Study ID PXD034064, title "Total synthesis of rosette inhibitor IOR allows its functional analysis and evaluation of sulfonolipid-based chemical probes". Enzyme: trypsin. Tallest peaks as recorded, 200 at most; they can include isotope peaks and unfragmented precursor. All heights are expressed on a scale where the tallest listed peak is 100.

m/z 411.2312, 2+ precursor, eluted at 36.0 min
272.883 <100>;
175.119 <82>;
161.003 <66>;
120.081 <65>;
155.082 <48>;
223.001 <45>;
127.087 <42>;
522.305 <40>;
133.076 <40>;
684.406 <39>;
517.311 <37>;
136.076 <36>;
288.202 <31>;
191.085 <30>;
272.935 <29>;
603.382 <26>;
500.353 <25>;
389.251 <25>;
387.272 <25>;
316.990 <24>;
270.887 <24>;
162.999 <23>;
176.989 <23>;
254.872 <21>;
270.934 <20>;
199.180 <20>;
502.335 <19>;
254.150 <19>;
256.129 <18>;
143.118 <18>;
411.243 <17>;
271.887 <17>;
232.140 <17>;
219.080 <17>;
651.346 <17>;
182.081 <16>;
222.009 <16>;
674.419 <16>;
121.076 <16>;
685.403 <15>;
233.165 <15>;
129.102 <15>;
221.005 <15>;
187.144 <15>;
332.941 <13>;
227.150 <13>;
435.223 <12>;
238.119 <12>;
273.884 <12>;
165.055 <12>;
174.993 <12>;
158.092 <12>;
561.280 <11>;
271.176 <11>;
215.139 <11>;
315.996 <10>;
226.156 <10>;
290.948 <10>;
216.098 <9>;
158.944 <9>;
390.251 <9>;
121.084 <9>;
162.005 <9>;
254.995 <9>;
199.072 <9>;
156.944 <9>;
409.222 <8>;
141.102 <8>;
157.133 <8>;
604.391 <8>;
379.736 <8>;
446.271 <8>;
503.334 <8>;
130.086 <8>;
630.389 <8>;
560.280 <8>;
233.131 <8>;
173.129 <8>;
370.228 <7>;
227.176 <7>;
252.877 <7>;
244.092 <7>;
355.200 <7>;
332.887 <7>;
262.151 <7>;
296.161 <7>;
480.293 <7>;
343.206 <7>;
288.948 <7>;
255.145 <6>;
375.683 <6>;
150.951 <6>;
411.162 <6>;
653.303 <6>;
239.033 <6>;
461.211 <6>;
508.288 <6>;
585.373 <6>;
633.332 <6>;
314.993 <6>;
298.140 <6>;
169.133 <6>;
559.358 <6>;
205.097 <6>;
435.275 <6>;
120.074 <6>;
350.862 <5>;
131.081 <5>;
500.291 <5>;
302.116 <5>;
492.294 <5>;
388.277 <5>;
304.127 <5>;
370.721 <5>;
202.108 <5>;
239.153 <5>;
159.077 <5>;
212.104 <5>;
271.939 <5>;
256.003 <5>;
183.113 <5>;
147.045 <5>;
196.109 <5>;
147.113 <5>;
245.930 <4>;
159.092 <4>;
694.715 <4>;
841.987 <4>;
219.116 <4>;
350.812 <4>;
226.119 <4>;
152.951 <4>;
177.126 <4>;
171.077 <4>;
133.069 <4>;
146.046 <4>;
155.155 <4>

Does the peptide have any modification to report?
Yes, report oxidation on M1.

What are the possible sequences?
M(ox)ATLTLR
Reliability: 0.99

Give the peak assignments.
b2-CH4SO+ = 155.082, y1-NH3+ = 158.092, y1+ = 175.119, a2+ = 191.085, b2+ = 219.080, b3-CH4SO+ = 256.129, y2-NH3+ = 271.176, y2+ = 288.202, b3-H2O+ = 302.116, y3+ = 389.251, y3+ M+1 = 390.251, y4+ = 502.335, y4+ M+1 = 503.334, y5-H2O+ = 585.373, y5+ = 603.382, y5+ M+1 = 604.391, y6+ = 674.419

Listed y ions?
y1, y2, y3, y4, y5 and y6.

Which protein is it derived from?
FERM domain-containing protein (PTSG_07022, F2UDT9, Salpingoeca rosetta), residues 505 to 511.

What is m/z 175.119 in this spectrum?
The peak at m/z 175.119 is assigned to y1+, which represents the last residue (R), charge 1+.

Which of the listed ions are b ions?
b2.